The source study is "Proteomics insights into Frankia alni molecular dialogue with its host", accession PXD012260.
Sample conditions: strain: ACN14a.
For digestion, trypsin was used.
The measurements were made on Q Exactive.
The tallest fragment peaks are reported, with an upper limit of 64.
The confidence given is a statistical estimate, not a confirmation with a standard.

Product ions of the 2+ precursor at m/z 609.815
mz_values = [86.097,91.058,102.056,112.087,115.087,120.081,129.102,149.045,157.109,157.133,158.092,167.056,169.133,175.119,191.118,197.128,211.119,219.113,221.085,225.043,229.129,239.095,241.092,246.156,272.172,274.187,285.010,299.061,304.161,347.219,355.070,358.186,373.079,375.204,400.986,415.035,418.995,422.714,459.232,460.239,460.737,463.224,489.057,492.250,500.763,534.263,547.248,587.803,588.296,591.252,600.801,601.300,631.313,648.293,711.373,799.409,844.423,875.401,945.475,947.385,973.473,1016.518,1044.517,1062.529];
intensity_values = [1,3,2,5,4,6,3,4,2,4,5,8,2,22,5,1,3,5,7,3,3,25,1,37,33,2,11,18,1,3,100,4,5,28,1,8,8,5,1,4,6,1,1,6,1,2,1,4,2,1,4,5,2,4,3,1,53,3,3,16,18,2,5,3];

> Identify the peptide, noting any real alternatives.
FARPVTGDEAR [near certain, 99%]

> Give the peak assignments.
y2 at 246.156, y1 at 175.119, b9 at 973.473, y9-NH3^2 at 492.250, immonium F at 120.081, prec-NH3^2 at 601.300, y1-NH3 at 158.092, b10 at 1044.517, immonium R-NH3 at 112.087, a2 at 191.118, b2 at 219.113, y6 at 648.293, b3-NH3 at 358.186, a9 at 945.475, y2-NH3 at 229.129, a3 at 347.219, a10 at 1016.518, y1-H2O at 157.109, int PV-CO at 169.133, immonium E at 102.056, y5 at 547.248, int PV at 197.128, y9^2 at 500.763

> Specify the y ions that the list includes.
y1, y2, y5, y6 and y9.